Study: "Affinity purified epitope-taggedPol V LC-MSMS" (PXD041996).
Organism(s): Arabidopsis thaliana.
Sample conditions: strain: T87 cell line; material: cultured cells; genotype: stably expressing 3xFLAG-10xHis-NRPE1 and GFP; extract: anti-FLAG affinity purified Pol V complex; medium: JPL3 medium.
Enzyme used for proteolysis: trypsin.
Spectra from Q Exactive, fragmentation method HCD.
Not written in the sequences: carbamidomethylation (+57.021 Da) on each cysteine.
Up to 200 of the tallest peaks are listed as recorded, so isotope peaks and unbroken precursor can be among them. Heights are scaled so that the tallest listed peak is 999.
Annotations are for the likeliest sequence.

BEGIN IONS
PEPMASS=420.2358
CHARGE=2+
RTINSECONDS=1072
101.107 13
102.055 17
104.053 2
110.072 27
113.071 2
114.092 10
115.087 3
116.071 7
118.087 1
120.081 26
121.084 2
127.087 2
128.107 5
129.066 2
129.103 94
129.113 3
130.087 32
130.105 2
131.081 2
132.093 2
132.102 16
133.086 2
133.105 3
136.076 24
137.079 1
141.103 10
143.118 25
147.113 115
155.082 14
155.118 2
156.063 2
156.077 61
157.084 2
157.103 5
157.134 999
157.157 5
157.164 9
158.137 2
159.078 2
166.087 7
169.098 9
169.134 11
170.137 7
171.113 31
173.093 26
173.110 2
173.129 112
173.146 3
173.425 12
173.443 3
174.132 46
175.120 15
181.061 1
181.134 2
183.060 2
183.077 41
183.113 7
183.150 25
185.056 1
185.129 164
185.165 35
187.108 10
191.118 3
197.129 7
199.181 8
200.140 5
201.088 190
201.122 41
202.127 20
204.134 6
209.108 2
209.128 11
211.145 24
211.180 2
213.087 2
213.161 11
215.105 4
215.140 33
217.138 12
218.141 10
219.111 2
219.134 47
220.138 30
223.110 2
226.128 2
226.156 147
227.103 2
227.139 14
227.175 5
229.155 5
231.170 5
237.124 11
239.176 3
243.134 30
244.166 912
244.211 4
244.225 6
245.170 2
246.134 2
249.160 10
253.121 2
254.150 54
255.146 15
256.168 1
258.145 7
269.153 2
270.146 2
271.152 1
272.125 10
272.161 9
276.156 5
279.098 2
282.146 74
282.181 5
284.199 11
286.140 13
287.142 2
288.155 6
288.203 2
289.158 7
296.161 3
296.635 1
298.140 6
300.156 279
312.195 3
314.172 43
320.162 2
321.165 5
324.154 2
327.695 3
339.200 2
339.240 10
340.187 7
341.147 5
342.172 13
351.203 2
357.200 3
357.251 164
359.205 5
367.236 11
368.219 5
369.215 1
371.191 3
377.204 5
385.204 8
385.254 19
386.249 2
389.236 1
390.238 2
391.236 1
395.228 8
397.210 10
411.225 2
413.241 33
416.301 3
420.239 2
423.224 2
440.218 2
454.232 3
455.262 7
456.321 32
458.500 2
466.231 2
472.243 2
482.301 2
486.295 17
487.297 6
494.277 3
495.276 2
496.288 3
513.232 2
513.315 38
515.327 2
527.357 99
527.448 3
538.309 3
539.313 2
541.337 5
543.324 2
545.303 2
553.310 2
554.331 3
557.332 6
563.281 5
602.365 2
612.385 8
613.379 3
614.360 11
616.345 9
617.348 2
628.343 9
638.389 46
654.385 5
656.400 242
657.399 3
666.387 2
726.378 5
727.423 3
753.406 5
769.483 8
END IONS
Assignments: 156.077: y1; 255.146: y2; 455.262: y4; 554.331: y5; 726.378: y7; 171.113: b2; 286.140: b3; 666.387: b7-H2O; 143.118: a2; 258.145: a3; 420.239: parent^2+; 110.072: immonium H; 287.142: b3 isotope
Candidate: LGDVISVH
Conf.: 55%
Not ruled out: none
Observed mass: 838.457 Da